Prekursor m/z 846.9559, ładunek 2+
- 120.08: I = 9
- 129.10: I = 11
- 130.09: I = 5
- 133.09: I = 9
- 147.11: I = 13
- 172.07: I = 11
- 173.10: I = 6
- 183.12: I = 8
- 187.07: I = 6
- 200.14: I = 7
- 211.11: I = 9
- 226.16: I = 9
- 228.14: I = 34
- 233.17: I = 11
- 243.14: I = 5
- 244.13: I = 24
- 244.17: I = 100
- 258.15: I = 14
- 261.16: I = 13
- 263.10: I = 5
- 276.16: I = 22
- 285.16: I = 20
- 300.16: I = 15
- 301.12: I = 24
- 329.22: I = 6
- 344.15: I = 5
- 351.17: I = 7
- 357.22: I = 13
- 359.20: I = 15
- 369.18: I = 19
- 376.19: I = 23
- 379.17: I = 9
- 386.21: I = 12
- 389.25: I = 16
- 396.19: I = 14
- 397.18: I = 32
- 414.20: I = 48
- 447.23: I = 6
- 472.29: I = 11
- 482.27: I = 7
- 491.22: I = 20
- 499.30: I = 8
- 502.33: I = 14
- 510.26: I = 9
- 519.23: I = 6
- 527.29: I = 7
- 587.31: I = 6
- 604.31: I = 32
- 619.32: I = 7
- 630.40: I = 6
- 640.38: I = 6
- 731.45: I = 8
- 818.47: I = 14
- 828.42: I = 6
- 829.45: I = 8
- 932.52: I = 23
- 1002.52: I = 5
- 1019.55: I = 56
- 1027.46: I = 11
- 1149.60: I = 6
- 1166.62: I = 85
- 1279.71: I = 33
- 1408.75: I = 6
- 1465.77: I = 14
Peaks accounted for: 1166.62 = y10 | 1019.55 = y9 | 414.20 = b4 | 228.14 = b2 | 1279.71 = y11 | 397.18 = b4-17 | 301.12 = NGE internal | 932.52 = y8 | 276.16 = y2 | 285.16 = b3 | 389.25 = y3 | 300.16 = GEI internal | 818.47 = y7 | 1465.77 = y13 | 258.15 = y2-18 | 502.33 = y4 | 396.19 = b4-18 | 147.11 = y1 | 261.16 = IF internal | 386.21 = a4 | 233.17 = IF-28 internal | 172.07 = NG internal | 129.10 = y1-18 | 510.26 = b5-17 | 211.11 = b2-17 | 120.08 = imm(F) | 499.30 = a5 | 527.29 = b5 | 200.14 = a2 | 1149.60 = y10-17 | 447.23 = GEIF internal | 187.07 = GE internal | 1408.75 = y12 | 130.09 = y1-17 | 243.14 = EI internal | 1002.52 = y9-17
Likeliest peptide: LNGEIFSNSTQLIEK - near certain
Error: +14.3 ppm
Matched intensity: 62%
Bonds covered: 11 of 14
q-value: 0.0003
Organism: Carnobacterium divergens
Measured neutral mass: 1691.897 Da
Order not fixed by the main ion series: L1-N2, S9-Q11

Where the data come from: The sample: material: bacterial cells; medium: meat simulation medium; time: exponential growth phase. The proteins were cleaved with trypsin. The instrument in this experiment was Q Exactive HF-X; ions were fragmented by HCD.